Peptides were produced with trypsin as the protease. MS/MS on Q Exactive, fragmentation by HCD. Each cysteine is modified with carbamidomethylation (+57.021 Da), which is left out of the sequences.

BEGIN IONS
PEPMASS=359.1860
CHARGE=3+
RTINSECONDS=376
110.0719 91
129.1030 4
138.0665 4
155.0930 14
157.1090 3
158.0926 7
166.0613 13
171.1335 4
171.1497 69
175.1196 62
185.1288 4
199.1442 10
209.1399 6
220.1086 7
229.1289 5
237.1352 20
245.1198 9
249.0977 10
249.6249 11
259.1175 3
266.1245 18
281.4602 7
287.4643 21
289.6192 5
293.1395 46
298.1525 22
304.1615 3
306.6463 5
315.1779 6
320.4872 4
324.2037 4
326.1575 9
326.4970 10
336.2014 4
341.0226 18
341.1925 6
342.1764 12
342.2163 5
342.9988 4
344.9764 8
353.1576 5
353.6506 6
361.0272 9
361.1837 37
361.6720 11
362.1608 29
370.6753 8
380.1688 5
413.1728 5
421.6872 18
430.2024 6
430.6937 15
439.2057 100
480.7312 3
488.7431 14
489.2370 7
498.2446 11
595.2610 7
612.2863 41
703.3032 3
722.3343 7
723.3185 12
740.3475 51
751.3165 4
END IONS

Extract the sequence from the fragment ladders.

Since the precursor at m/z 359.1860 has charge 3+, its neutral mass is 1074.536 Da.

y series read C-terminus first; origin at water plus a proton (19.018):
y1 175.1196: +156.1018 = R
y2 304.1615: +129.0419 = E
y3 361.1837: +57.0222 = G
y4 498.2446: +137.0609 = H
y5 612.2863: +114.0417 = N
y6 740.3475: +128.0612 = Q
From the last y ion to the intact peptide (MH+): 335.20 = a stretch that the mass alone does not identify

b ladder (N-terminus first), start = proton (1.007):
b2 199.1442: +198.1369 = a gap consistent with V + V
b3 336.2014: +137.0572 = H

The steps fix (198.1369 Da)HQNHGER, where a mass stands for residues that they leave open.

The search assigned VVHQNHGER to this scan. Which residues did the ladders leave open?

The gap of 198.1369 is VV, calculated 198.137.
Peptide mass: 1074.532 Da (calculated).

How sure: 0.99
Fragment matches: 110.07 [imm H], 157.11 [y1-18], 158.09 [y1-17], 171.15 [a2], 175.12 [y1], 199.14 [b2], 209.14 [int(VH-28)], 237.14 [int(VH)], 249.62 [y4^2+], 266.12 [int(HQ)], 293.14 [y7^3+], 304.16 [y2], 306.65 [y5^2+], 336.20 [b3], 361.18 [y3], 361.67 [y6-18^2+], 362.16 [y6-17^2+], 370.68 [y6^2+], 380.17 [int(HQN)], 430.20 [y7-18^2+], 430.69 [y7-17^2+], 439.21 [y7^2+], 488.74 [y8^2+], 498.24 [y4], 595.26 [y5-17], 612.29 [y5], 722.33 [y6-18], 723.32 [y6-17], 740.35 [y6]